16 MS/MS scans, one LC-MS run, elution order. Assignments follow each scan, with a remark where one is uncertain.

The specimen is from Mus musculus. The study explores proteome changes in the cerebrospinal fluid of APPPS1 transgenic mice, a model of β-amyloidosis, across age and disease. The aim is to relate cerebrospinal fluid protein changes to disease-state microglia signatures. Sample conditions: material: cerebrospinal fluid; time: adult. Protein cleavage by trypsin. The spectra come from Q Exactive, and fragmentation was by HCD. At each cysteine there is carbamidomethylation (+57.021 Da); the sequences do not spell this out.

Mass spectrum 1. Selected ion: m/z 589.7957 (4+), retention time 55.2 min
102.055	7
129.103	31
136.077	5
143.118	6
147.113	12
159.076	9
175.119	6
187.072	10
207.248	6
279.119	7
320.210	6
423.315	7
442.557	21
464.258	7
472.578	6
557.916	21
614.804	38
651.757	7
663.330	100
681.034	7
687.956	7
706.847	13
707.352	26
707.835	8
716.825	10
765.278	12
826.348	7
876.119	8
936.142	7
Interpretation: DAVEKESALSPGEDVQRGPQSR selected as M+1 (highly likely)
Modifications: none | Monoisotopic mass: 2354.1462 Da | Share of listed intensity explained: 57%
Identified fragments: immonium E = 102.055; a2 = 159.076; y1 = 175.119; b2 = 187.072; y12^3+ = 442.557; y8^2+ = 464.258; y11^2+ = 614.804; y12^2+ = 663.330; y13^2+ = 706.847; y13^2+ isotope = 707.352

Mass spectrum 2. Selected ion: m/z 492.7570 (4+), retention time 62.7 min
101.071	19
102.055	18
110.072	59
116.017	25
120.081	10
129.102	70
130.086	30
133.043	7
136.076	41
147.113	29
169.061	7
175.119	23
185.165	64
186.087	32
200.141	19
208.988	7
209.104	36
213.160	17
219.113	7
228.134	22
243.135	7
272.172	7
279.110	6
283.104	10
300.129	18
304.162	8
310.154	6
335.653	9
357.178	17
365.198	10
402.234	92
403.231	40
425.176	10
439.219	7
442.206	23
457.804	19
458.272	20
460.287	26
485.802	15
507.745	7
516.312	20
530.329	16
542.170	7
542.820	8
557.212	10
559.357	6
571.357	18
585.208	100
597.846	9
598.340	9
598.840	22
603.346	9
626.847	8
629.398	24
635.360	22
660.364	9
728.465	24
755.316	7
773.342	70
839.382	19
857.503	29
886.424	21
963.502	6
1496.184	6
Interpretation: AHTDCLGQNLEVVKPGTK selected as M+1 (almost certain)
Modifications: only the fixed ones | Monoisotopic mass: 1965.9942 Da | Share of listed intensity explained: 52%
Identified fragments: immonium Q = 101.071; immonium E = 102.055; immonium H = 110.072; y1-H2O = 129.102; y1-NH3 = 130.086; immonium C(cam) = 133.043; y1 = 147.113; b2 = 209.104; int(GQN) = 300.129; b3 = 310.154; int(NLE) = 357.178; y4 = 402.234; b4 = 425.176; y9^2+ = 485.802; y5 = 530.329; y10^2+ = 542.820; a5 = 557.212; b5 = 585.208; y11-H2O^2+ = 597.846; y11-NH3^2+ = 598.340; y11-NH3^2+ isotope = 598.840; y12-NH3^2+ = 626.847; y6 = 629.398; y12^2+ = 635.360; y7 = 728.465; b7 = 755.316; y8 = 857.503

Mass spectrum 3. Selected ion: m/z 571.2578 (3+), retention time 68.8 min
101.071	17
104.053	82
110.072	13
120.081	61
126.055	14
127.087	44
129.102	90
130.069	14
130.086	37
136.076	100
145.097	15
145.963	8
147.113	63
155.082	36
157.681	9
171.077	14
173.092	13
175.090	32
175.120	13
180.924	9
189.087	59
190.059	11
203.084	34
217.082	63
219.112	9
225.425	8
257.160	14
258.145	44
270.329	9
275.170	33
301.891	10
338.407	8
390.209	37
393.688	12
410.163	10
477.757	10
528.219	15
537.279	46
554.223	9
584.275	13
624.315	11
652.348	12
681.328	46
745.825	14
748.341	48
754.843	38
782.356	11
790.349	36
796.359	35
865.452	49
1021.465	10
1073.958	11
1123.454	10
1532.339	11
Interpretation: MAYREYTDGSFTNR selected as M+1 (almost certain)
Modifications: none | Monoisotopic mass: 1709.7468 Da | Share of listed intensity explained: 39%
Identified fragments: immonium M = 104.053; immonium F = 120.081; immonium Y = 136.076; a2 = 175.090; y1 = 175.120; b2 = 203.084; y3 = 390.209; y4 = 537.279; y5 = 624.315; y6 = 681.328; y12-H2O^2+ = 745.825; y12^2+ = 754.843; y13^2+ = 790.349; y7 = 796.359

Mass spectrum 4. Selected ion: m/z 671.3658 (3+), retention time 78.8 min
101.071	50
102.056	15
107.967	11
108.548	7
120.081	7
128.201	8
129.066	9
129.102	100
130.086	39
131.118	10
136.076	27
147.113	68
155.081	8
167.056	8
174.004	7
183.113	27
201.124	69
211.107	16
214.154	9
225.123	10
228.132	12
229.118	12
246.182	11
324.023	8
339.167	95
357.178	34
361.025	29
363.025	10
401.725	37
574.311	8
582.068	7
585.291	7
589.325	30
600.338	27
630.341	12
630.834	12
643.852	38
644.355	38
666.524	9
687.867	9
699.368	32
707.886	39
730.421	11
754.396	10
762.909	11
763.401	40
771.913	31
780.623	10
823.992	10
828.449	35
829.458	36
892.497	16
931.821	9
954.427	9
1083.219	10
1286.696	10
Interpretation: Q[Deamidated]VQLQQSGSELVRPGASVK (more likely than not); alternatively QVQLQQSGAELVRPGSSVK selected as M+1 (less likely)
Identified fragments (best match): immonium Q = 101.071; a1 = 102.056; int(GA) = 129.066; y1-H2O = 129.102; y1-NH3 = 130.086; y1 = 147.113; int(PG) = 155.081; a2 = 201.124; b2-H2O = 211.107; int(VQ) = 228.132; b2 = 229.118; y2 = 246.182; b3-H2O = 339.167; b3 = 357.178; y12^2+ = 600.338; y13^2+ = 643.852; y13^2+ isotope = 644.355; y14-NH3^2+ = 699.368; y14^2+ = 707.886; y15-H2O^2+ = 762.909; y15-NH3^2+ = 763.401; y15^2+ = 771.913; y16^2+ = 828.449; y17^2+ = 892.497; y13 = 1286.696

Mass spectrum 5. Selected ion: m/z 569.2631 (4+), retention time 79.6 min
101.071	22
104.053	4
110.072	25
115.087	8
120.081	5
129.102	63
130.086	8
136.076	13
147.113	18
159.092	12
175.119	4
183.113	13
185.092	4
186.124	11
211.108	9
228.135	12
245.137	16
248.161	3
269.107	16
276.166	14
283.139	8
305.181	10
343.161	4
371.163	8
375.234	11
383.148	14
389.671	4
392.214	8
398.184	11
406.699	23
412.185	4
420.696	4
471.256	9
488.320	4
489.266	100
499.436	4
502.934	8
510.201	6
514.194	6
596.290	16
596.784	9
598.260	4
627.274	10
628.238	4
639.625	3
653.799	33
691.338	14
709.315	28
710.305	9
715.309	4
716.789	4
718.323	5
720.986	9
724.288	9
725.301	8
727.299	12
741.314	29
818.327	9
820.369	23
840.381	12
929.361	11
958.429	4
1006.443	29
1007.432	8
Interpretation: LNMHMNVQN[Deamidated]GKWESDPSGTK (highly likely)
Modifications: deamidation on N9 | Monoisotopic mass: 2273.0205 Da | Share of listed intensity explained: 71%
Identified fragments: immonium Q = 101.071; immonium M = 104.053; immonium H = 110.072; y1-H2O = 129.102; y1-NH3 = 130.086; y1 = 147.113; immonium W = 159.092; int(PS) = 185.092; int(GK) = 186.124; b2-NH3 = 211.108; b2 = 228.135; y5^2+ = 245.137; y2 = 248.161; int(MH) = 269.107; y3 = 305.181; int(VQN[Deamidated]) = 343.161; b6^2+ = 371.163; int(NMH) = 383.148; y4 = 392.214; b7-NH3^2+ = 412.185; b7^2+ = 420.696; y5-H2O = 471.256; y5 = 489.266; int(NMHM) = 514.194; y11^2+ = 596.290; b5 = 627.274; y12^2+ = 653.799; y13-NH3^2+ = 709.315; y19^3+ = 720.986; b6-NH3 = 724.288; b6 = 741.314; y8 = 820.369; b7 = 840.381; y17^2+ = 958.429; y9 = 1006.443

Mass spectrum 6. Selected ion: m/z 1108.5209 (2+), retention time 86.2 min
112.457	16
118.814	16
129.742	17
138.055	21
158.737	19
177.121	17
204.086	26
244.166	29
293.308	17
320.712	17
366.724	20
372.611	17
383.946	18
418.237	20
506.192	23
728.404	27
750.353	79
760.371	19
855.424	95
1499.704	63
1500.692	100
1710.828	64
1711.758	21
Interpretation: MSESAPLPETHQFGEGVSSPK selected as M+1 (highly likely)
Modifications: none | Monoisotopic mass: 2214.0263 Da | Share of listed intensity explained: 43%
Identified fragments: y2 = 244.166; y4 = 418.237; b5 = 506.192; y14^2+ = 750.353; y8 = 760.371; y16^2+ = 855.424; y14 = 1499.704

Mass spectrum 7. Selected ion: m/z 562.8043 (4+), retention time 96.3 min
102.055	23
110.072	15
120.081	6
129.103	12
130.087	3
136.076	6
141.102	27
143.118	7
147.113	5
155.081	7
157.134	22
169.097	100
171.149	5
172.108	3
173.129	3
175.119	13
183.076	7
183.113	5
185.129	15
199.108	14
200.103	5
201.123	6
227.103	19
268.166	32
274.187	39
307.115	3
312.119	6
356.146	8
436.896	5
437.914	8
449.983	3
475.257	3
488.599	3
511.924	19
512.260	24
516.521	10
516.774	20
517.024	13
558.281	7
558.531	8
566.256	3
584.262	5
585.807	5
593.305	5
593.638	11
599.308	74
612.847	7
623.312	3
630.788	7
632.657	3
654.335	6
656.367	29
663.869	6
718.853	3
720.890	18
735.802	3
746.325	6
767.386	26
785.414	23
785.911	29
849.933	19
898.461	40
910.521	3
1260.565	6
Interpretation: LAPAVPEEESSARPQFHILR selected as M+1 (highly likely)
Modifications: none | Monoisotopic mass: 2246.1808 Da | Share of listed intensity explained: 48%
Identified fragments: immonium E = 102.055; immonium H = 110.072; immonium F = 120.081; a2 = 157.134; y1 = 175.119; b2 = 185.129; int(PAV) = 268.166; int(PEE) = 356.146; y11^3+ = 437.914; y18^4+ = 516.521; y18^4+ isotope = 516.774; y18^4+ 2nd isotope = 517.024; y15^3+ = 599.308; y10^2+ = 612.847; y11^2+ = 656.367; y12^2+ = 720.890; y13^2+ = 785.414; y13^2+ isotope = 785.911; y14^2+ = 849.933; y15^2+ = 898.461; y7 = 910.521

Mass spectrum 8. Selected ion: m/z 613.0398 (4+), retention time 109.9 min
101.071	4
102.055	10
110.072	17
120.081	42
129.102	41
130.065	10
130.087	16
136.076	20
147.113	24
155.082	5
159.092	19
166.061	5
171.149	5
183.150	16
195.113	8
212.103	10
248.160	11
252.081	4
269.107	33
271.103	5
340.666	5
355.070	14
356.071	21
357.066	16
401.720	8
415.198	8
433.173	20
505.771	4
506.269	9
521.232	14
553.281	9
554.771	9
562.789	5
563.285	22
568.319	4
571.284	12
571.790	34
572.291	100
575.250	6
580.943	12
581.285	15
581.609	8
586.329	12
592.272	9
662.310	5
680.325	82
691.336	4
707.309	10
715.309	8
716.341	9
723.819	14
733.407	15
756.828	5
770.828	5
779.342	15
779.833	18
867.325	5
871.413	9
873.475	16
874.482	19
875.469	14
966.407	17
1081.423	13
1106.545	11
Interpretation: RGFCWCVDKYGQPLPGYDTK selected as M+2 (almost certain)
Modifications: only the fixed ones | Monoisotopic mass: 2446.1198 Da | Share of listed intensity explained: 39%
Identified fragments: immonium Q = 101.071; immonium F = 120.081; y1-H2O = 129.102; y1-NH3 = 130.087; immonium Y = 136.076; y1 = 147.113; immonium W = 159.092; y2 = 248.160; y6^2+ = 340.666; int(PGYD) = 433.173; b4 = 521.232; y15^3+ = 580.943; y6-H2O = 662.310; y6 = 680.325; b5 = 707.309; b11^2+ = 715.309; b12-NH3^2+ = 770.828; b12^2+ = 779.342; b7 = 966.407; b8 = 1081.423

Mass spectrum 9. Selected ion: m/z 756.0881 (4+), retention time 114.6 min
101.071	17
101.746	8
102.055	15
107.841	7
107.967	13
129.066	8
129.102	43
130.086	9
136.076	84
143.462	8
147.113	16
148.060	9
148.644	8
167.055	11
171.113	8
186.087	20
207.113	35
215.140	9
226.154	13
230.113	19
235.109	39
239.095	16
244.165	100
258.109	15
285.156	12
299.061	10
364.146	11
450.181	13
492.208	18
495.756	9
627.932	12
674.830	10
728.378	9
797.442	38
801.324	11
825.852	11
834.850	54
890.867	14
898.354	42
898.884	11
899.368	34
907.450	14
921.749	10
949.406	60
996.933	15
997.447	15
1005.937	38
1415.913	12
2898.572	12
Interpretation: YAEQYNEILTQCCAEADKESCLTPK (highly likely)
Modifications: only the fixed ones | Monoisotopic mass: 3020.3202 Da | Share of listed intensity explained: 68% | Peptide ends: one end was not made by the enzyme
Identified fragments: immonium Q = 101.071; immonium E = 102.055; y1-H2O = 129.102; y1-NH3 = 130.086; immonium Y = 136.076; y1 = 147.113; a2 = 207.113; int(LT) = 215.140; y2-H2O = 226.154; int(TQ) = 230.113; b2 = 235.109; y2 = 244.165; int(EQ) = 258.109; b3 = 364.146; b4 = 492.208; y12^2+ = 674.830; y14-H2O^2+ = 825.852; y14^2+ = 834.850; b7 = 898.354; y15^2+ = 898.884; y16^2+ = 949.406; y17-H2O^2+ = 996.933; y17-NH3^2+ = 997.447; y17^2+ = 1005.937

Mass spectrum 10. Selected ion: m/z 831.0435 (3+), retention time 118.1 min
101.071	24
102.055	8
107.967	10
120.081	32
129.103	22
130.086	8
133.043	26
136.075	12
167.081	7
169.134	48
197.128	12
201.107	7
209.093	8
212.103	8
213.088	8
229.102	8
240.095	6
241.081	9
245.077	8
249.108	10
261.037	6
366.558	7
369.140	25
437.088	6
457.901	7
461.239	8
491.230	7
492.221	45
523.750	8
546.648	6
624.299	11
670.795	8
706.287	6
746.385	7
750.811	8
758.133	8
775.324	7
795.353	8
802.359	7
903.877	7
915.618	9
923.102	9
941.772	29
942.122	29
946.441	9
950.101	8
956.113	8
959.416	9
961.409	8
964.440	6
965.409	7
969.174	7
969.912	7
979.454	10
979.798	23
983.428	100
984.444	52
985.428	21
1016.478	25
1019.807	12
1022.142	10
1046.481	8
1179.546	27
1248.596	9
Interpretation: EPFYKVDGQSCPVPMMYQEGK selected as M+1 (about even)
Identified fragments: immonium Q = 101.071; a1 = 102.055; immonium F = 120.081; y1-H2O = 129.103; y1-NH3 = 130.086; immonium C(cam) = 133.043; immonium Y = 136.075; b2-H2O = 209.093; y4 = 461.239; y8^2+ = 492.221; b9-H2O^2+ = 523.750; y5 = 624.299; b6-H2O = 746.385; y8-H2O = 965.409; y8 = 983.428; b9-H2O = 1046.481; y10 = 1179.546

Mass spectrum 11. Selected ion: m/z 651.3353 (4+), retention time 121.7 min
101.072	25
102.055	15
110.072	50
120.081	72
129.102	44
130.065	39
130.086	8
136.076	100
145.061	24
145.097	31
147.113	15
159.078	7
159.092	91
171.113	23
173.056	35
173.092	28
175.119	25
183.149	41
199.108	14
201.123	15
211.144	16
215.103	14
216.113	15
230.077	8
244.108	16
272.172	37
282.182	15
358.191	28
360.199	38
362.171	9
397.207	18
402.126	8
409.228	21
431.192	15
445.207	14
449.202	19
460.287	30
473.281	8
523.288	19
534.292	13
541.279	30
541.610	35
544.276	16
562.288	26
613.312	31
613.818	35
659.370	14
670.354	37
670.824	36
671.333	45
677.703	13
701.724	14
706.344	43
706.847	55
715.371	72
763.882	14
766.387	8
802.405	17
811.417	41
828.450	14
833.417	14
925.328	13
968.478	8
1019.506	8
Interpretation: DGGGDVAFVKHTTIFEVLPEKADR selected as M+1 (more likely than not)
Identified fragments: immonium E = 102.055; immonium H = 110.072; immonium F = 120.081; a2 = 145.061; b2 = 173.056; y1 = 175.119; b3 = 230.077; y6^2+ = 358.191; b5 = 402.126; y6 = 715.371; y7 = 828.450

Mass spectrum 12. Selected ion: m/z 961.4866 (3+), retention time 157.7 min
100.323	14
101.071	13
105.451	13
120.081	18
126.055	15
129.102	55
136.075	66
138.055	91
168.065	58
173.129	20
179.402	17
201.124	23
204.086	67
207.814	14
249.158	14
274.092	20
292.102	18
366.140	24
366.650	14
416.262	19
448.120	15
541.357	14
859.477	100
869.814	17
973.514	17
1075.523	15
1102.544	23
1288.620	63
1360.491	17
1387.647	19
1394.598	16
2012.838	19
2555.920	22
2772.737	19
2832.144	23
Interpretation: LYKVSN[Deamidated]GAGSMSVSLVADENPFAQGALR (about even); alternatively LYKVSNGAGSMSVSLVADENPFAQGALR selected as M+1 (less likely)
A deamidated peptide is hard to tell from a heavier isotope of the unmodified one.
Identified fragments (best match): immonium Q = 101.071; immonium F = 120.081; immonium Y = 136.075; a2 = 249.158; y4 = 416.262; y8 = 859.477; y9 = 973.514; y10 = 1102.544; y12 = 1288.620

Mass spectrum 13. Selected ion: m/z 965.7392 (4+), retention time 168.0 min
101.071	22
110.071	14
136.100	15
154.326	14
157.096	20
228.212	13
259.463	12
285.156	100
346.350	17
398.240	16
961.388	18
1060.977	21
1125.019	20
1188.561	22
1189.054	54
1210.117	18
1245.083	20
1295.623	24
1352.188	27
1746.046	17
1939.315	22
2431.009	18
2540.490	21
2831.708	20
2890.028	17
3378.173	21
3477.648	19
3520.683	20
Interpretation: GVQIQASSSQAVLTLEGDNVGELDKAMQHISYLNSR selected as M+1 (about even)
Identified fragments: immonium Q = 101.071; immonium H = 110.071; b2 = 157.096; b3 = 285.156; b4 = 398.240; y21^2+ = 1188.561; y21^2+ isotope = 1189.054; y23^2+ = 1295.623; y24^2+ = 1352.188

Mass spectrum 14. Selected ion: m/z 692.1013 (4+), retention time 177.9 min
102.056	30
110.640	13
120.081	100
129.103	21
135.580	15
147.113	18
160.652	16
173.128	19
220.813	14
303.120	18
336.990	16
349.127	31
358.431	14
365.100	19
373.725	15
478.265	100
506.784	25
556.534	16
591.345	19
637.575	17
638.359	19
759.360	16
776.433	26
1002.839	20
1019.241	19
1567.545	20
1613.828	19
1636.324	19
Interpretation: LVRPGDINFLACTLECEGQLPSFK selected as M+1 (highly likely)
Modifications: only the fixed ones | Monoisotopic mass: 2763.3724 Da | Share of listed intensity explained: 51%
Identified fragments: immonium E = 102.056; immonium F = 120.081; y1-H2O = 129.103; y1 = 147.113; y4 = 478.265; b9^2+ = 506.784; y5 = 591.345; b6 = 638.359; y7 = 776.433

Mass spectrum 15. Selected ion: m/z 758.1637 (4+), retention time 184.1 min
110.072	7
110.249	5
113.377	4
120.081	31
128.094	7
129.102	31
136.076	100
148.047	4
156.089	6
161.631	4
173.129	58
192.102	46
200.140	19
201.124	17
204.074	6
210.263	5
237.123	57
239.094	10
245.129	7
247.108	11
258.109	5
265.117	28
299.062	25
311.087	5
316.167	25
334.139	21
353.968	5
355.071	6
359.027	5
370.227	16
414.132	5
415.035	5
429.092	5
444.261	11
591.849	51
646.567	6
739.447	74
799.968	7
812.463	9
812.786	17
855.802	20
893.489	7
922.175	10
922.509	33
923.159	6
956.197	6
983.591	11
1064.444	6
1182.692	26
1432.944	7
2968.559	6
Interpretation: YTSLEGFEHPVAVFLGVPFAKPPLGSLR selected as M+1 (about even)
Identified fragments: immonium H = 110.072; immonium F = 120.081; immonium Y = 136.076; int(SL-CO) = 173.129; int(AK) = 200.140; int(SL) = 201.124; a2 = 237.123; int(PF) = 245.129; b2-H2O = 247.108; b2 = 265.117; int(PFA) = 316.167; b3-H2O = 334.139; y7^2+ = 370.227; int(PFAK) = 444.261; y11^2+ = 591.849; y7 = 739.447; y15^2+ = 799.968; y23^3+ = 812.463; y26^3+ = 922.175; y26^3+ isotope = 922.509; y11 = 1182.692

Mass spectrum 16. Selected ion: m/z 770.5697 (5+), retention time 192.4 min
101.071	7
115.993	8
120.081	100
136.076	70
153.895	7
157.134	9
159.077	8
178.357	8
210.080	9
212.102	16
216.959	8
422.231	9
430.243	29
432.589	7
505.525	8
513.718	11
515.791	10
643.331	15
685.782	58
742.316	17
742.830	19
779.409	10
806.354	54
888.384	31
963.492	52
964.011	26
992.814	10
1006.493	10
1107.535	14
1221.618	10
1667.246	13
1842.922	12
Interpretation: TNPHREDDFEELQYFPNFYALLTSIDSEKEAK selected as M+2 (about even)
Identified fragments: immonium Q = 101.071; immonium F = 120.081; immonium Y = 136.076; int(NP) = 212.102; b11^2+ = 685.782; b12^2+ = 742.316; b13^2+ = 806.354; y17^2+ = 963.492; y9 = 1006.493; y10 = 1107.535